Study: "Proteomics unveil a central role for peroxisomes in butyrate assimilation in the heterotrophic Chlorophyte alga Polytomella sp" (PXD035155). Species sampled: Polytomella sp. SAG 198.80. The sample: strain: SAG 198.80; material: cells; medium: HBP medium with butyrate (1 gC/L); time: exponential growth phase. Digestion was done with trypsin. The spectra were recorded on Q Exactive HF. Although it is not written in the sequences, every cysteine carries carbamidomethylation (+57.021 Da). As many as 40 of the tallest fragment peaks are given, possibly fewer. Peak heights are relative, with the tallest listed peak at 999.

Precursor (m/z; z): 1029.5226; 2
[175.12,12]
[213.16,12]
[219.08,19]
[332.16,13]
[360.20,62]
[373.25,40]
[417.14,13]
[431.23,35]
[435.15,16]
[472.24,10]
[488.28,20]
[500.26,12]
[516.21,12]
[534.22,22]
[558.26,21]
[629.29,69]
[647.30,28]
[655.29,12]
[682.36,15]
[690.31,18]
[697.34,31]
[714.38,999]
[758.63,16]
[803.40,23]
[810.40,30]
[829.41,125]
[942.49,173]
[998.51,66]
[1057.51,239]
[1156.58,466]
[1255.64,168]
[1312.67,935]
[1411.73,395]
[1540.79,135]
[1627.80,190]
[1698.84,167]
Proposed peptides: {"VIM(+15.99)ASEVGVVDIDPEDVVR": "99%"}
Mods: oxidation on M3; Formula: C88H148N22O32S; Error: -2.1 ppm; Order not fixed by the main ion series: V1-I2, P14-E15
Interpreted peaks:
175.12	y1 +R
373.25	y3 +VV
488.28	y4 +D
714.38	y6 +PE
829.41	y7 +D
942.49	y8 +I
1057.51	y9 +D
1156.58	y10 +V
1255.64	y11 +V
1312.67	y12 +G
1411.73	y13 +V
1540.79	y14 +E
1627.80	y15 +S
1698.84	y16 +A
213.16	b2 +VI
360.20	b3 +M(+15.99)
431.23	b4 +A
647.30	b6 +SE
803.40	b8 +VG
697.34	y6-NH3
500.26	b5-H2O
629.29	b6-H2O
219.08	int. M(+15.99)A
332.16	int. IM(+15.99)A
435.15	int. M(+15.99)ASE